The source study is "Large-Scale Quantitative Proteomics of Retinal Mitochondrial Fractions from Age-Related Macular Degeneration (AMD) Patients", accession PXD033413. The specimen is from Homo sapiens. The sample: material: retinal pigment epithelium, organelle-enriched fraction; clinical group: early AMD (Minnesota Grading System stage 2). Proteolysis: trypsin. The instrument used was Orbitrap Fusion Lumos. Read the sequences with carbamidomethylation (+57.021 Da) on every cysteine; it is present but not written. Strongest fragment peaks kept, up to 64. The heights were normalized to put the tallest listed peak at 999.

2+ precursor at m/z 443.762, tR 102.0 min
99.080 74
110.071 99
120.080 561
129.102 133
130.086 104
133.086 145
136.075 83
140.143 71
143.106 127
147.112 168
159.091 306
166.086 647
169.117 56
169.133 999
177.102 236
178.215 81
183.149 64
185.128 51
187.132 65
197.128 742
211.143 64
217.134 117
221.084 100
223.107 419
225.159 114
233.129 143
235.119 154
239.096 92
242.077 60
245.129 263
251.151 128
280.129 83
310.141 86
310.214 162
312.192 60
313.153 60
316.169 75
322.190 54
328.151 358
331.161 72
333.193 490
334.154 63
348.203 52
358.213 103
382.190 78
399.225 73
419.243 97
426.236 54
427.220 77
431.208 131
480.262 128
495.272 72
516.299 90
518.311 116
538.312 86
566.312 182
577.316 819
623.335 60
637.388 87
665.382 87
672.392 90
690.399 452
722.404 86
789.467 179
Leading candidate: PVLPFWK 0.99
Modifications: none
Calculated monoisotopic mass: 885.5113 Da
Explained intensity: 55%
Neutral mass: 885.509 Da
Fragment assignments: 120.080 imm. F, 129.102 y1-H2O, 130.086 y1-NH3, 147.112 y1, 159.091 imm. W, 169.133 a2, 183.149 int LP-CO, 197.128 b2, 211.143 int LP, 217.134 int PF-CO, 245.129 int PF, 310.214 b3, 316.169 y2-NH3, 333.193 y2, 334.154 int FW, 358.213 int LPF, 431.208 int PFW, 480.262 y3, 577.316 y4, 690.399 y5, 722.404 b6-H2O, 789.467 y6